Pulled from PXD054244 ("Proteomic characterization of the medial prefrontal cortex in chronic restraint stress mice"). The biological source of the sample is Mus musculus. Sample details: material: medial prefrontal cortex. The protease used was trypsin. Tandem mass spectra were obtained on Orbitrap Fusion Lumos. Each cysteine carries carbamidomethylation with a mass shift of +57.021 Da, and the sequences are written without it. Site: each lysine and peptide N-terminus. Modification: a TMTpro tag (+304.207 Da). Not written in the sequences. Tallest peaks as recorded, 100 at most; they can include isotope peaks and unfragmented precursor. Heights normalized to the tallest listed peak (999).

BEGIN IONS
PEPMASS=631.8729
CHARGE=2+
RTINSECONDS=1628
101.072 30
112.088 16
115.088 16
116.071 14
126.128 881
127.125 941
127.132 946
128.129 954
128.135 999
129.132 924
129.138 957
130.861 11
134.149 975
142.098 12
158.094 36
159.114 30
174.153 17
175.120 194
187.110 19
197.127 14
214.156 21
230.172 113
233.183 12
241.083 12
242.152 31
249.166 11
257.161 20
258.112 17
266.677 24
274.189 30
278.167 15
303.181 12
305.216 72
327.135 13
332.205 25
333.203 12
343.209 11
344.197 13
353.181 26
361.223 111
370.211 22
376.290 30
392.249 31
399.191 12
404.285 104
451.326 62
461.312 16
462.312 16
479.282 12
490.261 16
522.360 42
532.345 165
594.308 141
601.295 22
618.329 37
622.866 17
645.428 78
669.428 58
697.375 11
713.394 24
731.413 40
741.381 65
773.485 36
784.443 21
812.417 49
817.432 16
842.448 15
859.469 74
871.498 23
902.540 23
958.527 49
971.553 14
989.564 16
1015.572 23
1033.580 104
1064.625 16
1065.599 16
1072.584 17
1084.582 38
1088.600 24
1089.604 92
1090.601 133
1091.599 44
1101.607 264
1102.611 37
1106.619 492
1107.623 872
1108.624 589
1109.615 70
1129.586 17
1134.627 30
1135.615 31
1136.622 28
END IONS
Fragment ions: 101.07 = Q immonium; 112.09 = R-NH3 immonium; 126.13 = tag reporter; 127.13 = tag reporter; 127.13 = tag reporter; 128.13 = tag reporter; 128.14 = tag reporter; 129.13 = tag reporter; 129.14 = tag reporter; 134.15 = tag reporter; 158.09 = y1-NH3; 175.12 = y1; 257.16 = y2-NH3; 274.19 = y2; 305.22 = whole tag; 343.21 = y3-H2O; 344.20 = y3-NH3; 361.22 = y3; 370.21 = internal QIQ; 376.29 = a1; 404.29 = b1; 490.26 = y4; 532.35 = b2; 601.30 = y5-NH3; 618.33 = y5; 622.87 = p-H2O(2+); 645.43 = b3; 713.39 = y6-H2O; 731.41 = y6; 773.49 = b4; 842.45 = y7-NH3; 859.47 = y7; 902.54 = b5; 971.55 = b6-H2O; 989.56 = b6
Peptide: VQIQESVR, confident
Mods: only the fixed ones
Molecular formula: C48[13C]7H96N14[15N]2O17
Precursor mass error: -0.2 ppm
Matched intensity: 69%
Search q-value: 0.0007
Source protein: Phosphoribosyl pyrophosphate synthase-associated protein 2 (Prpsap2, Q8R574)
Taxon: Mus musculus
Precursor neutral mass: 1261.731 Da
Residues the ladder does not order: none